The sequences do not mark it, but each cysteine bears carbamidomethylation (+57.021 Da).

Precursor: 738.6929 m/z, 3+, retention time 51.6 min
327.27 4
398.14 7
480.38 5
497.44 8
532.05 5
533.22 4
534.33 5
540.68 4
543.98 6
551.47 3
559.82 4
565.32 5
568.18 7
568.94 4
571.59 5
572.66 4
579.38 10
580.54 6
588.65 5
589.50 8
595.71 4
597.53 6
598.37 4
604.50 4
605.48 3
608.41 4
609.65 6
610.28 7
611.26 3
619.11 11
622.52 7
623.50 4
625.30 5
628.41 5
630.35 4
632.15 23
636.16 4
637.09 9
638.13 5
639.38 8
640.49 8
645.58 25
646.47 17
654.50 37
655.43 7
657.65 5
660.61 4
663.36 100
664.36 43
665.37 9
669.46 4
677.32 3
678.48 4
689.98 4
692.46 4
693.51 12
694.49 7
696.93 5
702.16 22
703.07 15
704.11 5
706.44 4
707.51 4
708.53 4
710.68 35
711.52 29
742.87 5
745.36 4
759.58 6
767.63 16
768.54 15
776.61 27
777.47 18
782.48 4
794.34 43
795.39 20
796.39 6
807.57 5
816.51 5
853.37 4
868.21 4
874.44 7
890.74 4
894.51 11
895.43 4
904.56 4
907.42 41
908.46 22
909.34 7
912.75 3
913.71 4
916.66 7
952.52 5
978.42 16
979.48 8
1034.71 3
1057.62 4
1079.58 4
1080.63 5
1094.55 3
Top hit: LNHPAPDFNETALMPNGTFK
Confidence: 0.99
Formula: C99H148N26O30S; Theoretical neutral mass: 2213.0575 Da; Precursor mass error: -0.3 ppm; Intensity explained: 42%; Bond coverage: 7 of 19; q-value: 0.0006; Stretches of unproven order: L1-P6, F8-E10, P15-K20
Annotation:
y6 663.36
y6 isotope 664.36
y7 794.34
y8 907.42
b12++ 654.50
b13++ 710.68
b14++ 776.61
y8 isotope 908.46
y7 isotope 795.39
y9 978.42
b11++ 619.11
y9 isotope 979.48
b7 745.36
b6 630.35
y10 1079.58

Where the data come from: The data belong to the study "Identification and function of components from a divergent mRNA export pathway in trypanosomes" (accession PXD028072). Biological source: Trypanosoma cruzi Dm28c. Sample details: strain: Dm28c; treatment: pull-down bait TcSub2. The protease used was trypsin. Acquisition was done on LTQ Orbitrap XL ETD. Fragment tolerance: 0.5 m/z.